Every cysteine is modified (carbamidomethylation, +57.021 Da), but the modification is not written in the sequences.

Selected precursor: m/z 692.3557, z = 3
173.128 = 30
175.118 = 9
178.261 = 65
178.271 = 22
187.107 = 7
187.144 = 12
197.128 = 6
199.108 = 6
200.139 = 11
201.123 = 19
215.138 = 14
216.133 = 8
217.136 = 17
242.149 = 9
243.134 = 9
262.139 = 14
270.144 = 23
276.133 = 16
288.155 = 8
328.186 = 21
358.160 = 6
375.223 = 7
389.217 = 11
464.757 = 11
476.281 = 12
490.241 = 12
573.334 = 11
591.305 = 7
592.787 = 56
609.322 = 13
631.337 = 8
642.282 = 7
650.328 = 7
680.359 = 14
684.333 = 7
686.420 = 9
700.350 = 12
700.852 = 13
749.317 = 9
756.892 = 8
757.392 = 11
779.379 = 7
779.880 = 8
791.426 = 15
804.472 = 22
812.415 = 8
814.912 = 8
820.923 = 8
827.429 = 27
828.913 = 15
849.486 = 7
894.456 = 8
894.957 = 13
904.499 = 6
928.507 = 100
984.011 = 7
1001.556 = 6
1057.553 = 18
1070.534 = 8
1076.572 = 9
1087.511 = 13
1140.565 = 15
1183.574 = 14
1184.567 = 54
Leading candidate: SSIFQISKPPLQSGDWER
Estimated confidence: 0.99
Next best: none in contention
Molecular formula: C93H143N25O29
Monoisotopic mass: 2074.0484 Da
Intensity explained: 28%
From protein: Regulator of G protein signaling 7 binding protein (RGS7BP, A0A096MN36)
Protein positions: 18-35
Order taken from the database: S1-I3, S7-K8, P10-Q12, S13-D15, W16-E17
Fragment assignments: 592.787 [y(10)^2+], 1184.567 [y(10)], 270.144 [b(3)-18], 700.852 [y(12)^2+ isotope], 894.957 [y(15)^2+ isotope], 1087.511 [y(9)], 700.350 [y(12)^2+], 490.241 [y(3)], 389.217 [IFQ internal], 757.392 [y(13)^2+ isotope], 749.317 [y(6)], 175.118 [y(1)], 812.415 [y(14)-17^2+], 288.155 [b(3)], 894.456 [y(15)^2+], 756.892 [y(13)^2+], 820.923 [y(14)^2+]
Likely co-fragmented peptide: SLNNQFASFIDK (2+, m/z 692.35): 201.123 [b(2)], 262.139 [y(2)], 375.223 [y(3)], 609.322 [y(5)], 680.359 [y(6)], 827.429 [y(7)], 1183.574 [y(10)]

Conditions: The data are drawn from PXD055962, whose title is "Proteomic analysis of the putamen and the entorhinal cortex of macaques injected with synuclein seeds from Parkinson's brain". Sample conditions: organism: Papio (baboon). Enzyme used for proteolysis: trypsin. Acquisition details: instrument Orbitrap Fusion Lumos, fragmentation HCD.